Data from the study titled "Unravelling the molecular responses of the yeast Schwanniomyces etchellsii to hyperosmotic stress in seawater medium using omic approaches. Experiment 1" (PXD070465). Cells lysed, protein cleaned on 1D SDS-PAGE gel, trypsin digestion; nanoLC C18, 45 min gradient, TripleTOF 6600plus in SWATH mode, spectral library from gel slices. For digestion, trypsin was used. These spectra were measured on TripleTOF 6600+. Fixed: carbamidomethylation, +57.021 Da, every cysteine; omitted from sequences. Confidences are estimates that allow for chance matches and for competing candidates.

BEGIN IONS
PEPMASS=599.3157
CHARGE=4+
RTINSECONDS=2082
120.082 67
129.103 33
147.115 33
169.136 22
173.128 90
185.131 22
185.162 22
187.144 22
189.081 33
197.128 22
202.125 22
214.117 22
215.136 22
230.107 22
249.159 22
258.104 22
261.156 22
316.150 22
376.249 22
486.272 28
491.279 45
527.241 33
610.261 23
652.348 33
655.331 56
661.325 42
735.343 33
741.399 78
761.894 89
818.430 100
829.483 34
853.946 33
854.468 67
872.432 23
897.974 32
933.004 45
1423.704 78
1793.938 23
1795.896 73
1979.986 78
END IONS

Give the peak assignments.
{"y1+ +K": 147.12, "y3+ +KT": 376.25, "y4+ +D": 491.28, "y6+ +ED": 735.34, "y11++": 655.33, "y12+ +N": 1423.70, "y13++ +V": 761.89, "y14++ +I": 818.43, "y15++ +A": 853.95, "y16+ +S": 1793.94, "y17++ +A": 933.00, "y18+ +D": 1979.99, "b2+ +LT": 215.14, "y1-H2O+": 129.10, "b2-H2O+": 197.13, "b9-H2O+": 854.47, "a2+": 187.14, "VN internal": 214.12, "SID internal": 316.15, "immonium F": 120.08}

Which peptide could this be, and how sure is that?
LTSIDASAIVNAIDKFEDDKTK
Certainty: very high
Competing matches: none close

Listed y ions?
y1, y3, y4, y6, y11, y12, y13, y14, y15, y16, y17 and y18.

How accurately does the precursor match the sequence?
Error +0.5 ppm vs. calculated m/z 599.3154.